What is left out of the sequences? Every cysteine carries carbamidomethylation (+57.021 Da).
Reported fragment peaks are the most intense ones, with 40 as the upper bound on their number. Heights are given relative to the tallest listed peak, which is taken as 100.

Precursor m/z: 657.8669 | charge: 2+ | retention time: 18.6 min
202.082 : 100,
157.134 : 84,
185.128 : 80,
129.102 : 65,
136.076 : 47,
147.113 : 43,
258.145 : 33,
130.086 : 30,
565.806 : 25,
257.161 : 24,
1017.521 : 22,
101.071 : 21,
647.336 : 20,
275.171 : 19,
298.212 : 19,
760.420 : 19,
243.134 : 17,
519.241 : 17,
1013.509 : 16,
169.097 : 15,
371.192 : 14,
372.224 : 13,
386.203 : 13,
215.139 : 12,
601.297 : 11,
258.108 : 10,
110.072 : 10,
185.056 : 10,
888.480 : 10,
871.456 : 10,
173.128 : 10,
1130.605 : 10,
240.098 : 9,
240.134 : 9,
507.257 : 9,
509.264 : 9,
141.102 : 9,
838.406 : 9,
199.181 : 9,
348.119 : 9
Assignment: ALIEQLKDEQK
Match probability: 99%
Close rivals: n/a
Mods: none; Elemental formula: C57H99N15O20; Mass error: +0.1 ppm; Share of listed intensity explained: 69%; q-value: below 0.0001; From protein: Glutamyl-tRNA amidotransferase (VSAL_I2695, B6EM16); Residues: 2-12; Organism: Aliivibrio salmonicida; Order not shown by the fragments: A1-L2, D8-E9
Ion assignments: 101.071 is imm. Q; 129.102 is y1-H2O; 130.086 is y1-NH3; 147.113 is y1; 157.134 is a2; 185.128 is b2; 215.139 is int(IE-CO); 240.098 is int(EQ-H2O); 243.134 is int(IE); 257.161 is y2-H2O; 258.108 is int(EQ); 258.145 is y2-NH3; 275.171 is y2; 298.212 is b3; 371.192 is int(IEQ); 386.203 is y3-H2O; 509.264 is y8^2; 519.241 is y4; 565.806 is y9^2; 647.336 is y5; 760.420 is y6; 871.456 is y7-NH3; 888.480 is y7; 1017.521 is y8; 1130.605 is y9

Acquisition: Sample from Aliivibrio salmonicida LFI1238. The sample: strain: LFI1238; medium: minimal medium with 1% beta-chitin as sole carbon source; time: mid-exponential phase. Proteolytic enzyme: trypsin. These are HCD spectra acquired on Q Exactive.